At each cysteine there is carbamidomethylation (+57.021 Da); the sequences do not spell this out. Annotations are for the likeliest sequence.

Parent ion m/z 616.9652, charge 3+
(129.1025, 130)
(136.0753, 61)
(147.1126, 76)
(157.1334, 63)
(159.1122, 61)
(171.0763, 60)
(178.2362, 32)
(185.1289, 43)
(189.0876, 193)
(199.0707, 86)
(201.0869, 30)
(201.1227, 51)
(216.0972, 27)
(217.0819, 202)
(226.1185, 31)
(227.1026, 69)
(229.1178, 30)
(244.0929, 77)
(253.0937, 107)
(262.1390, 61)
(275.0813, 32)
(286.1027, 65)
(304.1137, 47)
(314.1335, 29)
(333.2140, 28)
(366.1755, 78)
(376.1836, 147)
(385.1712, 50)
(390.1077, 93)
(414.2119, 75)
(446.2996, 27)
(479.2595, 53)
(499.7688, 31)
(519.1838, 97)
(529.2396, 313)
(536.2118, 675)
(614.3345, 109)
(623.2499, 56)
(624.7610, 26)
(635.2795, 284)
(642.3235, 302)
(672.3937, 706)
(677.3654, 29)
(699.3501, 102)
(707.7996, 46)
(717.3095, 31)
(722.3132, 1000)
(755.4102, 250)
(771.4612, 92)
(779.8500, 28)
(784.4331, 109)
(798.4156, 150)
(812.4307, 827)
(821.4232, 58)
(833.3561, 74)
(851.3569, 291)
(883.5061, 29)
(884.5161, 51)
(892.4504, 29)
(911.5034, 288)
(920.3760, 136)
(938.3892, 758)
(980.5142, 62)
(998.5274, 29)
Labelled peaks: 129.1025 is y1-H2O; 136.0753 is imm(Y); 147.1126 is y1; 189.0876 is int SE-CO; 199.0707 is int SE-H2O; 201.1227 is int DL-CO; 217.0819 is int SE; 229.1178 is int DL; 253.0937 is int HD; 262.1390 is y2; 275.0813 is int CN; 286.1027 is int SES-H2O; 304.1137 is int SES; 366.1755 is int IHD; 376.1836 is y3; 390.1077 is int CND; 414.2119 is b3; 479.2595 is int IHDL; 499.7688 is b9++; 519.1838 is y4-NH3; 529.2396 is b4; 536.2118 is y4; 635.2795 is y5; 642.3235 is b5; 722.3132 is y6; 755.4102 is b6; 784.4331 is a7; 812.4307 is b7; 851.3569 is y7; 883.5061 is a8; 911.5034 is b8; 920.3760 is y8-H2O; 938.3892 is y8; 980.5142 is b9-H2O; 998.5274 is b9
Top candidate: YIHDLLGVSESVCNDK
Certainty: firm, 99%
Modifications: only the fixed ones; Molecular formula: C79H125N21O28S; Precursor mass error: +0.8 ppm; Matched intensity: 76%; Bonds covered: 13 of 15; Protein's organism: Trichoplusia ni; Observed mass: 1847.874 Da; Residues whose order the peaks leave open: Y1-H3

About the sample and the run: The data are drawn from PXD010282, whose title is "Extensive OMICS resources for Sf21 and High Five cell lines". Species listed for the study: Spodoptera frugiperda and Trichoplusia ni. The sample: strain: High Five; material: cells; extract: tryptic peptides, high pH reversed-phase prefractionated; method: MaxQuant Andromeda peak list, HCD FTMS. Proteins were proteolysed with trypsin. Multiply charged fragments may be listed at their singly charged m/z, since the data were charge-deconvoluted.